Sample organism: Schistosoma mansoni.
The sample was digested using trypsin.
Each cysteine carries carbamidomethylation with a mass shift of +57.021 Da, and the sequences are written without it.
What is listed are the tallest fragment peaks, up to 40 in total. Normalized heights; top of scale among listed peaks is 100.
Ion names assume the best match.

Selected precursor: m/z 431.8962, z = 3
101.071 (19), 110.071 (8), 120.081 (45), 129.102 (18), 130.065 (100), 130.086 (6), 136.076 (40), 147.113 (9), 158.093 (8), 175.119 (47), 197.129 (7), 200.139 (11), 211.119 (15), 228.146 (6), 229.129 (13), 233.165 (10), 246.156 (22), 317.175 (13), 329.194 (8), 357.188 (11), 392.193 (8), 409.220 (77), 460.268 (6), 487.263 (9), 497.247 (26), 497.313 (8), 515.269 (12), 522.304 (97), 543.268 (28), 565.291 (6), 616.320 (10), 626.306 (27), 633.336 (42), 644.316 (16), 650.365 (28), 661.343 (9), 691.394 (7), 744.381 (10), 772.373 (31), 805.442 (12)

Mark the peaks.
y1 +R 175.12
y2 +A 246.16
y3 +Y 409.22
y4 +L 522.30
y5 +Q 650.37
b2 +AR 228.15
b3 +E 357.19
b4 +W 543.27
b5 +T 644.32
b6 +Q 772.37
y1-17 158.09
y2-17 229.13
y3-17 392.19
y5-17 633.34
y5-17^2 317.18
b2-17 211.12
b5-18 626.31
a3 329.19
a5 616.32
a6 744.38
immonium Q 101.07
immonium Y 136.08

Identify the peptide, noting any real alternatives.
1. AREWTQLYAR: high

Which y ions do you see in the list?
y1, y2, y3, y4 and y5.